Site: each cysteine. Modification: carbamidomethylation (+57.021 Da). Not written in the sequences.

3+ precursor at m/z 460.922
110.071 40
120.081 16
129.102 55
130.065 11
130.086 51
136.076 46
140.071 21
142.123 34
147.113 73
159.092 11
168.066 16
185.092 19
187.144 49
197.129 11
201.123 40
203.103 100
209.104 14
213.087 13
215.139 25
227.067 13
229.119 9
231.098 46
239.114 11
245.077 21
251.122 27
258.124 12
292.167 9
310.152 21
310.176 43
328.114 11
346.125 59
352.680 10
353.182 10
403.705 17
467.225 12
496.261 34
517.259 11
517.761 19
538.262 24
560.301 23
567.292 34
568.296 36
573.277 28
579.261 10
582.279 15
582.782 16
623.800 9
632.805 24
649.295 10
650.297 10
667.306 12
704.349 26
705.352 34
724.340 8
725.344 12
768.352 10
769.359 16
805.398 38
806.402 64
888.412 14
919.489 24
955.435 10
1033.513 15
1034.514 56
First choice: KYPFTAIVGQEK (0.90)
Modified residues: none | Bonds covered: 3 of 11 | From protein: Mg-protoporphyrin IX chelatase (GQ588_01765, A0A857DGW5) | Species: Dehalobacter restrictus | Measured neutral mass: 1379.744 Da | Order not fixed by the main ion series: K1-Y2, P3-I7, V8-E11
Peak labels:
  147.113 y1 +K
  560.301 y5
  292.167 b2 +KY
  129.102 y1-H2O
  130.086 y1-NH3
  120.081 F immonium
  136.076 Y immonium
Probable second peptide in the scan: ITEDITHAWYK (3+), giving b2 215.139, y2 310.176, y4 567.292, y5 704.349, y6 805.398, y8 1033.513

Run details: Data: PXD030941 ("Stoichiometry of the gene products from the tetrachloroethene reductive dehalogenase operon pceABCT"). The sample was obtained from Dehalobacter restrictus. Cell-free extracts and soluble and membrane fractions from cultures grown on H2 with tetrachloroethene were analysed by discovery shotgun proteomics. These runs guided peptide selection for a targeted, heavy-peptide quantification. Sonication lysis, ultracentrifugation into soluble and membrane fractions, RapiGest, reduction/alkylation, Trypsin/LysC digestion, C18 stage tip; nanoLC C18 150 min gradient on Orbitrap Exploris 480, DDA top10 HCD. Protease used: trypsin. Fragmentation was carried out by HCD, with Orbitrap Exploris 480 as the instrument.